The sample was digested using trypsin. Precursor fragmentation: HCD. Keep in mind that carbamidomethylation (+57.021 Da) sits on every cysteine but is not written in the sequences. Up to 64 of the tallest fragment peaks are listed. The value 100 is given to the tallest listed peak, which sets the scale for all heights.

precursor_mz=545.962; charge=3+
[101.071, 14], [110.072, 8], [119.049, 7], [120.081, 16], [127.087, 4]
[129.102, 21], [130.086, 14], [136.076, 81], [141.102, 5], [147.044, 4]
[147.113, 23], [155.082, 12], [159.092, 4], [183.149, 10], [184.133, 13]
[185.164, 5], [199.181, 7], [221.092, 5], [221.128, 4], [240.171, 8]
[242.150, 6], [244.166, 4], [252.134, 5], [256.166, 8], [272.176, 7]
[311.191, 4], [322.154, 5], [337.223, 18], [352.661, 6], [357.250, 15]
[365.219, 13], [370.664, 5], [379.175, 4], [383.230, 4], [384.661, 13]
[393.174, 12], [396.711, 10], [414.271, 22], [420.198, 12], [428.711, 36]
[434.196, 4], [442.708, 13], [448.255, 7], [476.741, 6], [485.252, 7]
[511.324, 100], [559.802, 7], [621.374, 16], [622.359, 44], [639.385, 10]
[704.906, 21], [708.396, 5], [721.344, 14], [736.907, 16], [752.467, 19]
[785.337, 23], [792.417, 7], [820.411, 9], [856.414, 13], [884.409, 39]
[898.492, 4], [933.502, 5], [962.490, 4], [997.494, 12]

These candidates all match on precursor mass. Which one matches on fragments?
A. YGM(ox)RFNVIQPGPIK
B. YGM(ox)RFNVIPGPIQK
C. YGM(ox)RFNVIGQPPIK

The peptide is YGM(ox)RFNVIQPGPIK (A). Count the b and y ions that match: 15 for A, 11 for B and 12 for C.

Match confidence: very strong
Peaks accounted for: Q immonium (101.071), F immonium (120.081), internal PG-CO (127.087), y_1-H2O (129.102), y_1-NH3 (130.086), Y immonium (136.076), y_1 (147.113), internal PG (155.082), b_2 (221.092), internal IQ (242.150), internal PGP (252.134), y_5++ (256.166), y_3 (357.250), internal PGPI (365.219), b_6-NH3++ (384.661), b_6++ (393.174), y_4 (414.271), b_7-NH3++ (434.196), b_7++ (442.708), y_5 (511.324), y_6-NH3 (622.359), y_6 (639.385), y_13-CH4SO++ (704.906), y_12++ (708.396), b_6-CH4SO (721.344), y_13++ (736.907), y_7 (752.467), b_6 (785.337), b_7-CH4SO (820.411), a_7 (856.414), b_7 (884.409), b_8 (997.494)